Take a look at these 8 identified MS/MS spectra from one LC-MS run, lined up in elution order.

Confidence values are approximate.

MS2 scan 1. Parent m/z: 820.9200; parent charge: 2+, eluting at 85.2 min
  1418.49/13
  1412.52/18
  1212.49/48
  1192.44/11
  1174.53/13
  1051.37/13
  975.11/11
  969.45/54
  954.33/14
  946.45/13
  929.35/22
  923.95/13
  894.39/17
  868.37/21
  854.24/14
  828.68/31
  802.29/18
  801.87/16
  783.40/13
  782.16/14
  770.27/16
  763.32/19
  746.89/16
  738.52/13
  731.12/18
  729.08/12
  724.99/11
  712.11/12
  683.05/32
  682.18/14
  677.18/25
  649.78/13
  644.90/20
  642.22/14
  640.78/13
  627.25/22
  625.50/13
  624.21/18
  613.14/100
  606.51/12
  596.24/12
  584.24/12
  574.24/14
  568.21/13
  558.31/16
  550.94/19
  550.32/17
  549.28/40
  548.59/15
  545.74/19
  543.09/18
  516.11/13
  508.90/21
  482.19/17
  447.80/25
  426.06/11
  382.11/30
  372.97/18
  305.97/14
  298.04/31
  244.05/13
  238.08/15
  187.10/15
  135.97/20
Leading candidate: EVSLNETGVVPPM(ox)PR
ID confidence: 99%
Runners-up: none
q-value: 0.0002 | Residues the ladder does not order: E1-V2, S3-L4, G8-V9, P12-R15
Labelled peaks:
b3-H2O	298.04
y4	516.11
b5	543.09
y5	613.14
a8	802.29
y8	868.37
b9	929.35
y9	969.45
y11	1212.49
y13	1412.52

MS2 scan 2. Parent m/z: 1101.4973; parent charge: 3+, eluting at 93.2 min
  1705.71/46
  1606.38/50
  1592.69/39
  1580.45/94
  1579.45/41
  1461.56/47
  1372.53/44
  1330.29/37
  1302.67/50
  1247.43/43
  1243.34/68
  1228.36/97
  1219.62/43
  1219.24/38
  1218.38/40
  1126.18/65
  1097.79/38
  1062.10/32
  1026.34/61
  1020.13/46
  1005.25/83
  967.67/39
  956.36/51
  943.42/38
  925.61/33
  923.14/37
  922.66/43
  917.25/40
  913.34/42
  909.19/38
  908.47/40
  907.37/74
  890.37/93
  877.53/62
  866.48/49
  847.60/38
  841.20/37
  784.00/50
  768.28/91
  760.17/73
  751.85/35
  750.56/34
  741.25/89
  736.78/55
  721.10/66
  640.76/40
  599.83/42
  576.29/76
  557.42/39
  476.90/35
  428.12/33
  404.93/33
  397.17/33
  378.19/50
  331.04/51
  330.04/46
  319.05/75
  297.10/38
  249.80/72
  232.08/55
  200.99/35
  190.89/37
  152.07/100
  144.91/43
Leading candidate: SGPYSM(ox)QPAAAGNNVYVSSNNGNVM(ox)ALEGASGR
ID confidence: 90%
Runners-up: none
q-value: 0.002 | Residues the ladder does not order: S1-G2, P3-Y4, S5-V15, Y16-V24, A26-L27, E28-A30, G32-R33
Labelled peaks:
b2	144.91
y2	232.08
y3	319.05
b4	404.93
y6	576.29
y8	760.17
y9	907.37
y9 isotope	908.47
b15	1461.56
y31++ or y16	1579.45

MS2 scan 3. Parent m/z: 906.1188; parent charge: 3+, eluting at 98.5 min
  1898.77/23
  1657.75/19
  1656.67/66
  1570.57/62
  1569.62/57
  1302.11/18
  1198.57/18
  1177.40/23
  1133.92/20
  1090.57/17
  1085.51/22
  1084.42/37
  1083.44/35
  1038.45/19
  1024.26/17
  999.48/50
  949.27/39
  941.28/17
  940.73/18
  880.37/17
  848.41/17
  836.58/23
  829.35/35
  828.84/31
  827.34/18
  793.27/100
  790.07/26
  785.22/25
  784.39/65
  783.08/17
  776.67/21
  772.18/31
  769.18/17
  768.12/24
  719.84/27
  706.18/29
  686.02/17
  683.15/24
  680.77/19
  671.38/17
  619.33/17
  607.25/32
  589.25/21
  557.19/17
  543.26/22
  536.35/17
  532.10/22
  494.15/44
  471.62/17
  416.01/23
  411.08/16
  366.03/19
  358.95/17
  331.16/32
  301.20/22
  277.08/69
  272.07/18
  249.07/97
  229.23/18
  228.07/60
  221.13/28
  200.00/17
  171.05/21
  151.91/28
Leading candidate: IYSDAGIVQISPSSTNPDYTKQGFK
ID confidence: 90%
Runners-up: none
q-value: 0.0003 | Residues the ladder does not order: D4-A5, G6-I7, Q9-I10, P12-N16, D18-T20, K21-K25
Labelled peaks:
a2	249.07
b2	277.08
y8++	494.15
b5-H2O	532.10
y5-H2O or b6-H2O	589.25
y5	607.25
y15++	829.35
y17++	949.27
y18++	999.48
y9	1083.44
y20++	1084.42
y22++	1177.40
y24++	1302.11
y14	1569.62
y14 isotope	1570.57
y15	1656.67
y15 isotope	1657.75

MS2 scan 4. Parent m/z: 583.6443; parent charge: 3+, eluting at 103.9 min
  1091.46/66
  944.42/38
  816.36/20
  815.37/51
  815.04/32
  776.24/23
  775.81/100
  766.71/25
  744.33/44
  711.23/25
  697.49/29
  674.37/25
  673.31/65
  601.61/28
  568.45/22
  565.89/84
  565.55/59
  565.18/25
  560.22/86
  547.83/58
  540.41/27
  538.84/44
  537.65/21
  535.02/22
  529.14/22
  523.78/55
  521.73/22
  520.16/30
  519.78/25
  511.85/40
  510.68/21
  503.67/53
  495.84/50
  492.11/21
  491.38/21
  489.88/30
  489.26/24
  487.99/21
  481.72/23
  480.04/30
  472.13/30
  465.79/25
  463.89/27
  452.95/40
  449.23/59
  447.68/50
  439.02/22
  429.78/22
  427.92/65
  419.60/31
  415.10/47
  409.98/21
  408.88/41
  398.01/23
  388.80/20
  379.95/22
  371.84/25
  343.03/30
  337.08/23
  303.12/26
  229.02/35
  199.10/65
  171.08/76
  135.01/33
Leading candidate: VVESGDAFEAALASVKR
ID confidence: 99%
Runners-up: none
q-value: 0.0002 | Residues the ladder does not order: D6-A7, S14-V15, K16-R17
Labelled peaks:
a2	171.08
b2	199.10
y2	303.12
y6++	337.08
b4	415.10
y9-H2O++	463.89
b5	472.13
y4	489.26
b10++	503.67
b11++	538.84
y5	560.22
y6	673.31
y14++	711.23
y7	744.33
y15++	775.81
y8	815.37
y8 isotope	816.36
y9	944.42
y10	1091.46

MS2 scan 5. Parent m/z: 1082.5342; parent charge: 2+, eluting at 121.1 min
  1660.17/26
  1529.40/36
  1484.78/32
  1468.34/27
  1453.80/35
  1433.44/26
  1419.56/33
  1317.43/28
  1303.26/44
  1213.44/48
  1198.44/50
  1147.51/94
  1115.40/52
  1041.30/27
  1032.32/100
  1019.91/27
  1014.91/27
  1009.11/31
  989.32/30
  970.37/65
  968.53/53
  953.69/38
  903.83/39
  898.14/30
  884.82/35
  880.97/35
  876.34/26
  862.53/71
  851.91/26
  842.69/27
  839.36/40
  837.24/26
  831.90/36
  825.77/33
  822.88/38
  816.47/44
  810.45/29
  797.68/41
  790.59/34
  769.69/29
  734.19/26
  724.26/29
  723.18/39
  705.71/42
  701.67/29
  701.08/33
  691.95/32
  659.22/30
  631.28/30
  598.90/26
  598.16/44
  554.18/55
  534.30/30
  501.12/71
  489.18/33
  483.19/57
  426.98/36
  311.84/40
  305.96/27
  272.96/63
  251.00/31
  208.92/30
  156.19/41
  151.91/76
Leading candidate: SGQIDAM(ox)ANLDPVISM(ox)LTQK
ID confidence: 90%
Runners-up: none
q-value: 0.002 | Residues the ladder does not order: S1-Q3, I4-D5, A6-N9, P12-I14, S15-M16, L17-K20
Labelled peaks:
b3	272.96
y4	489.18
b5	501.12
b6-H2O	554.18
y11++	631.28
b7-H2O	701.08
y6	723.18
a9	876.34
a10	989.32
y9	1032.32
y10	1147.51

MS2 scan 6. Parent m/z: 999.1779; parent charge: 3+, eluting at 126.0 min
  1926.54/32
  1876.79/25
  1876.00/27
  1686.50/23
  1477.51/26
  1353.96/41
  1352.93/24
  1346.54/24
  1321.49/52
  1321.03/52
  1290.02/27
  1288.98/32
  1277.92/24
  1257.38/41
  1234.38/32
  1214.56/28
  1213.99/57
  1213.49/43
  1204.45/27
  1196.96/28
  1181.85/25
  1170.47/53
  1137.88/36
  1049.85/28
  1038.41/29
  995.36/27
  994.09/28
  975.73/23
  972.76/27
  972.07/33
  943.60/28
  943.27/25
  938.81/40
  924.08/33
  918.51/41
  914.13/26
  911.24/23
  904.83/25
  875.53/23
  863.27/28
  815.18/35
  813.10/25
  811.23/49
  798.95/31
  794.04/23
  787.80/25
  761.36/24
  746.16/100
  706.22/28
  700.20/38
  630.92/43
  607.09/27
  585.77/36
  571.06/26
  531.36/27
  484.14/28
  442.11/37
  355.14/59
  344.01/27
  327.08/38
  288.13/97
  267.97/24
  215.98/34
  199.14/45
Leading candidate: LLQSQSTNAILTTFNEVNM(ox)KPVM(ox)DLR
ID confidence: 90%
Runners-up: none
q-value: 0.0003 | Residues the ladder does not order: T7-A9, N15-E16, V17-K20, P21-D24, L25-R26
Labelled peaks:
a2	199.14
y2	288.13
a3	327.08
b3	355.14
b4	442.11
y6	746.16
y13++	813.10
y14++	863.27
y15-H2O++	904.83
y15++	914.13
y24+++	924.08
b9	943.60
b10-H2O	1038.41
y20++	1170.47
y21-H2O++	1204.45
y21++	1213.99
y10	1234.38
y22++	1277.92
y23++	1321.49
y11-NH3	1346.54
y12	1477.51

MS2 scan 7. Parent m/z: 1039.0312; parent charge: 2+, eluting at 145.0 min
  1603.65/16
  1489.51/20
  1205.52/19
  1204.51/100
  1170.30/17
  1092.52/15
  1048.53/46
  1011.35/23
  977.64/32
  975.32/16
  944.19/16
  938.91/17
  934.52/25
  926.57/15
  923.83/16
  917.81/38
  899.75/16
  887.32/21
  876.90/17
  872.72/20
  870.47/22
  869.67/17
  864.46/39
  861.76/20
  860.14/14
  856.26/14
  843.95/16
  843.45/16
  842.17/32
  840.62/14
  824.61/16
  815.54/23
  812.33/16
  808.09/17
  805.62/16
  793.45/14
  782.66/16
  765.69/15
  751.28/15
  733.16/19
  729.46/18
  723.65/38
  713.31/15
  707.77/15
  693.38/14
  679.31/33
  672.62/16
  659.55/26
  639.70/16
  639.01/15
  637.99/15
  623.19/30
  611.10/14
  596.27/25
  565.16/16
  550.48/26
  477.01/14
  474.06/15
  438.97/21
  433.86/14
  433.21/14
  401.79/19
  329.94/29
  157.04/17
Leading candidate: SSLEGNDAVGVALAAAFAAQSK
ID confidence: 90%
Runners-up: none
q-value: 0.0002 | Residues the ladder does not order: S1-G5, D7-V9, G10-V11, A15-A18, A19-K22
Labelled peaks:
b2-H2O	157.04
y4	433.21
b5	474.06
y8	793.45
b9-NH3	856.26
y9	864.46
y10	977.64
b11-H2O	1011.35
y11	1048.53
y13	1204.51
y13 isotope	1205.52
y16	1489.51
y17	1603.65

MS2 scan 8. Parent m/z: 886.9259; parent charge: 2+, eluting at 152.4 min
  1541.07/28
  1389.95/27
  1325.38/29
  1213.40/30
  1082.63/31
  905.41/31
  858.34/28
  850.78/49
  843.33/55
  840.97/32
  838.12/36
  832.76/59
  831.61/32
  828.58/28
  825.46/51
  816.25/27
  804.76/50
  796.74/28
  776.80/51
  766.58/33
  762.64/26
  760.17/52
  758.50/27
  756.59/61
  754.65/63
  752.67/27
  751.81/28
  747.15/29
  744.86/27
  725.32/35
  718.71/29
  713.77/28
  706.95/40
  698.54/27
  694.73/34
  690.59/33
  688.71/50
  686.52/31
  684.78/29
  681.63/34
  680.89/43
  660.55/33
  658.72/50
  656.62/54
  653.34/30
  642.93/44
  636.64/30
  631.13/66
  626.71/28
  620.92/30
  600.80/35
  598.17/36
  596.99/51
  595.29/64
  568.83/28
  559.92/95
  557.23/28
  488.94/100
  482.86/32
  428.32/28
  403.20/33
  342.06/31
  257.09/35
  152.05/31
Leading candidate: (pyro)-QDDFAAEVAAQVAAAQKG
ID confidence: 90%
Runners-up: none
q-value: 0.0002 | Residues the ladder does not order: V8-A9, A10-A14, A15-G18
Labelled peaks:
b3	342.06
y4	403.20
b4	488.94
b6	631.13
y14++	642.93
b7	760.17
y17++	831.61
y9	843.33
y13	1213.40

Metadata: Biological source: Cupriavidus necator H16. Cupriavidus necator was grown in bioreactors on different H2:CO2 gas ratios (1:1, 3:1, 8:1) to study single cell protein and PHB production. Cell pellets were sampled on days 0, 1 and 7 for label-free proteomics to compare protein expression across gas ratios and time. Sample details: strain: H16 (ATCC 17699); material: cell pellet; medium: defined minimal medium DSM 55 modified. Proteolysis: trypsin. Tandem mass spectra were obtained on Orbitrap Fusion Lumos. Fragment m/z values are accurate only to about 0.5.